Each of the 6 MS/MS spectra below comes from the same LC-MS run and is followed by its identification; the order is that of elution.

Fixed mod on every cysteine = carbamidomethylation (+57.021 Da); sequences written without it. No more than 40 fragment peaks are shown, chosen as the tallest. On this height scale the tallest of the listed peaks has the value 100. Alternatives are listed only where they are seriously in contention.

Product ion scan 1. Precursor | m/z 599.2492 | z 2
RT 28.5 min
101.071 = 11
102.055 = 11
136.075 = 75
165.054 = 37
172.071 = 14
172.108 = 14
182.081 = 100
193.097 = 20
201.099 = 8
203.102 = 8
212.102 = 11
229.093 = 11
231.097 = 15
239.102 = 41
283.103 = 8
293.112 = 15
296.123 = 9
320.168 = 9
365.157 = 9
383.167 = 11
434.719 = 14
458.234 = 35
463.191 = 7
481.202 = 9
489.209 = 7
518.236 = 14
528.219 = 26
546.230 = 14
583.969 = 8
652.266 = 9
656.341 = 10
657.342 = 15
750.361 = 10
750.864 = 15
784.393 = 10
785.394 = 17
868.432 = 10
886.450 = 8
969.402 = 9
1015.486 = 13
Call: GGGGPGYGNQGGGY
Certainty: almost certain, 99%
Ions assigned: 101.071 -> imm(Q), 136.075 -> imm(Y), 172.071 -> b3, 182.081 -> y1, 201.099 -> a4, 212.102 -> internal-GGP, 229.093 -> b4, 239.102 -> y2, 296.123 -> y3, 365.157 -> b6-H2O, 383.167 -> b6, 463.191 -> internal-YGNQ, 481.202 -> y5, 489.209 -> internal-PGYGN, 518.236 -> a7, 528.219 -> b7-H2O, 546.230 -> b7, 652.266 -> y7, 969.402 -> y10

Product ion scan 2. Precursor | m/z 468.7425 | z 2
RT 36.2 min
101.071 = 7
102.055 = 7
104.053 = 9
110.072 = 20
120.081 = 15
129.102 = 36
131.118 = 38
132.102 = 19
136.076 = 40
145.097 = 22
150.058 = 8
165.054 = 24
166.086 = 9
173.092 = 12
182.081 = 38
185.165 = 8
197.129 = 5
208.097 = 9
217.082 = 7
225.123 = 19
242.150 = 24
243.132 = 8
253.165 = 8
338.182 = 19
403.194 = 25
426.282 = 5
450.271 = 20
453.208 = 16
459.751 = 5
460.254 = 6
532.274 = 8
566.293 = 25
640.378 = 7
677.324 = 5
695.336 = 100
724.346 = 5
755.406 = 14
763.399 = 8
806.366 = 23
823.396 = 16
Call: LQEIDRY
Certainty: almost certain, 99%
Ions assigned: 101.071 -> imm(Q), 102.055 -> imm(E), 136.076 -> imm(Y), 182.081 -> y1, 225.123 -> b2-NH3, 242.150 -> b2, 243.132 -> internal-EI, 338.182 -> y2, 403.194 -> y6-H2O²⁺, 453.208 -> y3, 566.293 -> y4, 677.324 -> y5-H2O, 695.336 -> y5, 755.406 -> b6, 806.366 -> y6-NH3, 823.396 -> y6

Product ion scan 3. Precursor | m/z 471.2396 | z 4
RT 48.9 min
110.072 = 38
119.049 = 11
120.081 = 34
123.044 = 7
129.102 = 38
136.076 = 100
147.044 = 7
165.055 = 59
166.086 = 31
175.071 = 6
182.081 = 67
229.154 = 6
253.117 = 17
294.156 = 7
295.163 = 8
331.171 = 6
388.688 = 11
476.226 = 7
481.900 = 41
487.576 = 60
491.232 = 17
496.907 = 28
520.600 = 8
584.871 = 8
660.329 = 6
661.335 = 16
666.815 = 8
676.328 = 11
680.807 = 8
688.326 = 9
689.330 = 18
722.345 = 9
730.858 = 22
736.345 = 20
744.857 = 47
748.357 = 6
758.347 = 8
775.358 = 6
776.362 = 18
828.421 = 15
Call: KMLKDKFNECGHVLY
Certainty: highly likely, 90%
Ions assigned: 110.072 -> imm(H), 120.081 -> imm(F), 136.076 -> imm(Y), 182.081 -> y1, 294.156 -> internal-GHV, 295.163 -> y2, 496.907 -> b12³⁺, 676.328 -> b11²⁺, 736.345 -> b12-NH3²⁺, 744.857 -> b12²⁺

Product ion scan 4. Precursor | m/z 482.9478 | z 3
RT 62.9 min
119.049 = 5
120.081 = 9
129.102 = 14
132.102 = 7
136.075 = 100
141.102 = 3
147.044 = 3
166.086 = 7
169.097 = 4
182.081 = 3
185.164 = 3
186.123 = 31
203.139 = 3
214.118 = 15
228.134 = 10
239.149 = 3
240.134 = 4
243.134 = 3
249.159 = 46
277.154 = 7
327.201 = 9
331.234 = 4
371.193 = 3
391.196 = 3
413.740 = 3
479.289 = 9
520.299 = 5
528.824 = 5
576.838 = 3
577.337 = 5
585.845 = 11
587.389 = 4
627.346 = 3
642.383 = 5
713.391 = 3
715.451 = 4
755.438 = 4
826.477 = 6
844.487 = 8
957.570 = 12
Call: YLNVLEQKQKAL
Certainty: almost certain, 99%
Ions assigned: 132.102 -> y1, 136.075 -> imm(Y), 186.123 -> internal-NV-CO, 203.139 -> y2, 214.118 -> internal-NV, 228.134 -> internal-LN, 243.134 -> internal-LE, 249.159 -> a2, 277.154 -> b2, 327.201 -> internal-LNV, 331.234 -> y3, 371.193 -> internal-LEQ, 391.196 -> b3, 413.740 -> y7-H2O²⁺, 479.289 -> y8²⁺, 528.824 -> y9²⁺, 576.838 -> y10-H2O²⁺, 577.337 -> y10-NH3²⁺, 585.845 -> y10²⁺, 587.389 -> y5, 642.383 -> y11²⁺, 715.451 -> y6, 826.477 -> y7-H2O, 844.487 -> y7, 957.570 -> y8

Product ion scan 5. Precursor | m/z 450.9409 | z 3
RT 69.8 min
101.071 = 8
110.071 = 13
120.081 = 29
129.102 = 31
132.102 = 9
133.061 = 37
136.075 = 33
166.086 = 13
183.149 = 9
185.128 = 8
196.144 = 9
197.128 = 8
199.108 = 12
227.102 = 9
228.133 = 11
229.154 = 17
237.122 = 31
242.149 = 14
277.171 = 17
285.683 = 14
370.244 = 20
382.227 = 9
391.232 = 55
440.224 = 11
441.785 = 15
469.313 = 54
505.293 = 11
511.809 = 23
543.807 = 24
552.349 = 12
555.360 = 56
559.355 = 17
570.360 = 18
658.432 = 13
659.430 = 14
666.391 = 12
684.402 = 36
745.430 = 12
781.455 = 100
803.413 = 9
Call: KLQVTPEGRIPL
Certainty: almost certain, 99%
Ions assigned: 101.071 -> imm(Q), 132.102 -> y1, 199.108 -> internal-TP, 227.102 -> internal-PE, 228.133 -> internal-QV, 229.154 -> y2, 242.149 -> internal-LQ, 277.171 -> b5-NH3²⁺, 285.683 -> b5²⁺, 370.244 -> b3, 382.227 -> y7-H2O²⁺, 391.232 -> y7²⁺, 440.224 -> internal-PEGR, 469.313 -> b4, 505.293 -> b9²⁺, 552.349 -> b5-H2O, 555.360 -> y5, 570.360 -> b5, 666.391 -> y6-H2O, 684.402 -> y6, 781.455 -> y7

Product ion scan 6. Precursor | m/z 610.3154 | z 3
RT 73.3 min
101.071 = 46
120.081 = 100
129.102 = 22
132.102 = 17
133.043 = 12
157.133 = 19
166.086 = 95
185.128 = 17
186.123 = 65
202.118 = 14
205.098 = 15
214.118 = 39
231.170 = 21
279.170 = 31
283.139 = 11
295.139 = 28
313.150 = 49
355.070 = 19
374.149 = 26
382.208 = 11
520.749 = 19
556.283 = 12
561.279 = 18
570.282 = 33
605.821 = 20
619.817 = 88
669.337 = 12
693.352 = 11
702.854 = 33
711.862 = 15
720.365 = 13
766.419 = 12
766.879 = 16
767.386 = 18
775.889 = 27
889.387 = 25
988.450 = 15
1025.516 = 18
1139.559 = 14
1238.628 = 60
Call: NVCVSKQHSVVPSQIF
Certainty: almost certain, 99%
Ions assigned: 101.071 -> imm(Q), 120.081 -> imm(F), 133.043 -> imm(C(cam)), 166.086 -> y1, 186.123 -> a2, 214.118 -> b2, 279.170 -> y2, 295.139 -> internal-PSQ-H2O, 313.150 -> internal-PSQ, 374.149 -> b3, 520.749 -> b9²⁺, 561.279 -> b10-H2O²⁺, 570.282 -> b10²⁺, 619.817 -> b11²⁺, 702.854 -> b13-H2O²⁺, 711.862 -> b13²⁺, 766.879 -> b14-H2O²⁺, 767.386 -> b14-H2O²⁺ iso1, 775.889 -> b14²⁺, 1139.559 -> b10, 1238.628 -> b11

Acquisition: Biological source: Homo sapiens. Conditions of this sample: material: prefrontal cortex, sarkosyl-insoluble filament extract; clinical group: FTLD-TDP type C; extract: sarkosyl-insoluble, chymotrypsin digest; fraction: 1. Proteins were cut into peptides with chymotrypsin. Instrument: Q Exactive Plus, HCD.